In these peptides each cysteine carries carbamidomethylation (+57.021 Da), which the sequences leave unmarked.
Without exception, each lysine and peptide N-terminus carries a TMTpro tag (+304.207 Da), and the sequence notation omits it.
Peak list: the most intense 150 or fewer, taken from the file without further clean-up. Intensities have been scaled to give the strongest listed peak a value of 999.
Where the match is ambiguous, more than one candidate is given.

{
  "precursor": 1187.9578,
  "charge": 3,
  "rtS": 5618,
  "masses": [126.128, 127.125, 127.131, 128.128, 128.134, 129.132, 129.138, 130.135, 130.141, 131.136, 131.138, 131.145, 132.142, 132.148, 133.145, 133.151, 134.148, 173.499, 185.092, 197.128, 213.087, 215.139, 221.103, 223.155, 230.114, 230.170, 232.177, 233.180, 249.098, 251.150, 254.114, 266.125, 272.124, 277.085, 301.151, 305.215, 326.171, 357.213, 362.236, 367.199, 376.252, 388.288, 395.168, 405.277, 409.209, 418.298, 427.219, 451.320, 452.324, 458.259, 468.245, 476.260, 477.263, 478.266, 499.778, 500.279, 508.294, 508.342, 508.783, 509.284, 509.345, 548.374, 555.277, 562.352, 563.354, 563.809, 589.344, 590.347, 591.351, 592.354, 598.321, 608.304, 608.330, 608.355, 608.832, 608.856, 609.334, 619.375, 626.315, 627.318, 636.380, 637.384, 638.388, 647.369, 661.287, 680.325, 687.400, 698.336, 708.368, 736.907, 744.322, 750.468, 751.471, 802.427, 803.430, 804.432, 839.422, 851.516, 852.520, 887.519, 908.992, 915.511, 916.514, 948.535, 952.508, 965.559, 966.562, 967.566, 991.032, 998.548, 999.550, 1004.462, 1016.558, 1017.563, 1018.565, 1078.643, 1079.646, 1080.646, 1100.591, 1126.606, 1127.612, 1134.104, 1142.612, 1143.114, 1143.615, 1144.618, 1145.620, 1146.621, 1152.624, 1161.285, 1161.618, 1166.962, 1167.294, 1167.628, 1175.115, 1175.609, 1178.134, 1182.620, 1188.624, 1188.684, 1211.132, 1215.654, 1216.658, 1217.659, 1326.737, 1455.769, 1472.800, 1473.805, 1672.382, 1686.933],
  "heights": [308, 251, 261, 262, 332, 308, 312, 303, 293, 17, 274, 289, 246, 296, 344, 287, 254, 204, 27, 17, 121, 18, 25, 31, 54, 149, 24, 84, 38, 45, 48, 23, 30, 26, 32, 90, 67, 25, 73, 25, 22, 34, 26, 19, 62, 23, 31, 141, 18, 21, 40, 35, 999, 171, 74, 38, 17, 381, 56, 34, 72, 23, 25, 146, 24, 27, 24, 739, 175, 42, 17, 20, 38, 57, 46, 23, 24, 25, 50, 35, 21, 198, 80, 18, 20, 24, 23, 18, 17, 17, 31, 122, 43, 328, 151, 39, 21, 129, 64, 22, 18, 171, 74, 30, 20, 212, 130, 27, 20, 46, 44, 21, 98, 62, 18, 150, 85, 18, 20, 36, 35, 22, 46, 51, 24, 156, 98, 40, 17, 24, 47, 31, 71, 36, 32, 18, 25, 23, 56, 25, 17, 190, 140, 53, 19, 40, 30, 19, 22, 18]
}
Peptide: GDIPDLTQAPSSLM(ox)ETLEQHLNTLEGK
Posterior probability: 0.98
Lower-ranked matches: nothing close
Modifications: oxidation on M14
Elemental formula: C141[13C]14H255N35[15N]4O53S
Calculated mass: 3560.8529 Da
Error: -0.4 ppm
Share of listed intensity explained: 85%
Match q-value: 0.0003
From protein: Clathrin coat assembly protein AP180 (Snap91, Q05140)
Residues: 262-288
Protein's organism: Rattus norvegicus
Precursor neutral mass: 3560.852 Da
Labelled peaks:
| m/z | ion |
|---|---|
| 126.128 | reporter ion |
| 127.125 | reporter ion |
| 127.131 | reporter ion |
| 128.128 | reporter ion |
| 128.134 | reporter ion |
| 129.132 | reporter ion |
| 129.138 | reporter ion |
| 130.135 | reporter ion |
| 130.141 | reporter ion |
| 131.136 | reporter ion |
| 131.138 | reporter ion |
| 131.145 | reporter ion |
| 132.142 | reporter ion |
| 132.148 | reporter ion |
| 133.145 | reporter ion |
| 133.151 | reporter ion |
| 134.148 | reporter ion |
| 185.092 | internal PS |
| 197.128 | internal LT-18 |
| 213.087 | internal PD |
| 215.139 | internal LT |
| 223.155 | internal HL-28 |
| 230.114 | internal TQ |
| 251.150 | internal HL |
| 254.114 | internal PSS-18 |
| 266.125 | internal QH |
| 272.124 | internal PSS |
| 277.085 | internal M(ox)E |
| 301.151 | internal TQA |
| 305.215 | intact tag |
| 326.171 | internal DIP |
| 362.236 | b1 |
| 395.168 | internal EQH |
| 427.219 | internal PDLT |
| 451.320 | y1 |
| 452.324 | y1+i |
| 477.263 | b2 |
| 478.266 | b2+i |
| 508.342 | y2 |
| 509.345 | y2+i |
| 555.277 | internal PDLTQ |
| 562.352 | a3 |
| 563.354 | a3+i |
| 590.347 | b3 |
| 591.351 | b3+i |
| 592.354 | b3+2i |
| 608.355 | y8^2 |
| 608.856 | y8^2+i |
| 619.375 | y3-18 |
| 626.315 | internal PDLTQA |
| 627.318 | internal PDLTQA+i |
| 637.384 | y3 |
| 638.388 | y3+i |
| 661.287 | internal PSSLM(ox)E |
| 687.400 | b4 |
| 736.907 | y10^2 |
| 750.468 | y4 |
| 751.471 | y4+i |
| 802.427 | b5 |
| 803.430 | b5+i |
| 804.432 | b5+2i |
| 851.516 | y5 |
| 852.520 | y5+i |
| 887.519 | a6 |
| 915.511 | b6 |
| 916.514 | b6+i |
| 948.535 | y6-17 |
| 965.559 | y6 |
| 966.562 | y6+i |
| 967.566 | y6+2i |
| 998.548 | b7-18 |
| 999.550 | b7-18+i |
| 1016.558 | b7 |
| 1017.563 | b7+i |
| 1018.565 | b7+2i |
| 1078.643 | y7 |
| 1079.646 | y7+i |
| 1080.646 | y7+2i |
| 1126.606 | b8-18 |
| 1127.612 | b8-18+i |
| 1144.618 | b8 |
| 1145.620 | b8+i |
| 1146.621 | b8+2i |
| 1215.654 | b9 |
| 1216.658 | b9+i |
| 1217.659 | b9+2i |
| 1326.737 | y9-17 |
| 1455.769 | y10-17 |
| 1472.800 | y10 |
| 1473.805 | y10+i |
| 1686.933 | y12 |

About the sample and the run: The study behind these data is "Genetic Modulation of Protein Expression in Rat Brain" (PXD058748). This one is from Rattus norvegicus. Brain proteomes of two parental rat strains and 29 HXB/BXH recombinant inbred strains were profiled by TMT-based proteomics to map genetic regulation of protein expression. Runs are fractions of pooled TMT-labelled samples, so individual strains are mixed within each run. Sample conditions: material: whole brain. Protease for the digest: trypsin. Mass spectrometer Orbitrap Fusion, fragmentation HCD.